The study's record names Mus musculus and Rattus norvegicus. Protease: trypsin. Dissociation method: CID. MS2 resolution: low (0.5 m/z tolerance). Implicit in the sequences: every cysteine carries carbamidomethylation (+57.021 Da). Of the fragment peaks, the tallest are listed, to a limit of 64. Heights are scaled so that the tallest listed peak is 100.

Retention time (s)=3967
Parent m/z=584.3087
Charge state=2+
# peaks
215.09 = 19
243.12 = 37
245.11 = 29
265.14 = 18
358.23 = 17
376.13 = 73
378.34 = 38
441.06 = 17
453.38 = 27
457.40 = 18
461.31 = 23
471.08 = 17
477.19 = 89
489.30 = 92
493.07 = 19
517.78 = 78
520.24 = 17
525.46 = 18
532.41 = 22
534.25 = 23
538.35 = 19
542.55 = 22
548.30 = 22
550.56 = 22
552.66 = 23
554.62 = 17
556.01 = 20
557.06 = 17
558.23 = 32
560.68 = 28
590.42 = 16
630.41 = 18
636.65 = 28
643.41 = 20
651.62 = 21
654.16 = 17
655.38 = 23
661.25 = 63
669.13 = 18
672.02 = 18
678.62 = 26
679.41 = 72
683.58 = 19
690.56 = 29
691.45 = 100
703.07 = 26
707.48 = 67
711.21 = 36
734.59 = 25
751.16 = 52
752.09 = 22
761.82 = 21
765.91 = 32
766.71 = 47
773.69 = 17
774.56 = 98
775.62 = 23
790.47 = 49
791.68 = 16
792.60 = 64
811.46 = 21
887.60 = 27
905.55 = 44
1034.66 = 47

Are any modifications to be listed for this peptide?
No, none to report.

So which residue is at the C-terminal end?
The residue is aspartate (D).

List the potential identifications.
  TYIVTTILED (0.99)

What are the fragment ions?
245.11: y2-H2O, 265.14: b2, 358.23: y3-H2O, 376.13: y3, 378.34: b3, 477.19: b4, 489.30: y4, 590.42: y5, 679.41: b6, 691.45: y6, 774.56: b7-H2O, 775.62: b7-H2O isotope, 790.47: y7, 792.60: b7, 887.60: b8-H2O, 905.55: b8, 1034.66: b9

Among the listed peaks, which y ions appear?
y3, y4, y5, y6 and y7.

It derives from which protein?
Glutamate receptor 1 (Gria1, P23818, Mus musculus), residues 408 to 417 (not unique: other genes encoding it, 1).